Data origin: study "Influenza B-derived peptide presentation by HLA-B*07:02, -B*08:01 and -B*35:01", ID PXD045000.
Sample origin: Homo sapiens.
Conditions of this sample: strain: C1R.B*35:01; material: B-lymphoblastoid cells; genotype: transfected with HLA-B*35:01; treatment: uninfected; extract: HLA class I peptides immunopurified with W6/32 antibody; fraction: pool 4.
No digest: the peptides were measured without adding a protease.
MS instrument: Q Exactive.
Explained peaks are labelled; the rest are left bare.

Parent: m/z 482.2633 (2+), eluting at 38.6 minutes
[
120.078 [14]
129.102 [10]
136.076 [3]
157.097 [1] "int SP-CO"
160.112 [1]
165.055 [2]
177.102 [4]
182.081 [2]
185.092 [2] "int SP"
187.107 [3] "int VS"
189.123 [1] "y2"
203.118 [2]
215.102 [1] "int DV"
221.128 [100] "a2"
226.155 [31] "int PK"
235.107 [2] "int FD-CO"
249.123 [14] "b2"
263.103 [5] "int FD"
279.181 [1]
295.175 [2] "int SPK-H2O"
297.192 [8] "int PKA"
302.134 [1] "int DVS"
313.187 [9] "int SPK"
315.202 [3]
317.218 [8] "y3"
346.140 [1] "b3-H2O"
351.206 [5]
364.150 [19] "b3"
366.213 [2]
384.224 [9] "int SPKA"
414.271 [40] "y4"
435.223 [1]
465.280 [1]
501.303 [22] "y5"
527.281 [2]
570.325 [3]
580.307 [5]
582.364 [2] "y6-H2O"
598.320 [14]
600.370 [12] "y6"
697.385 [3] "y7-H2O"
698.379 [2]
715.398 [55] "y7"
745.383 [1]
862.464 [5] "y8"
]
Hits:
  TFDVSPKAV (99%)
Mods: none
Chemical formula: C44H70N10O14
Mass error: +4.9 ppm
Share of listed intensity explained: 82%
Organism: Homo sapiens
Neutral mass: 962.512 Da
Order not fixed by the main ion series: A8-V9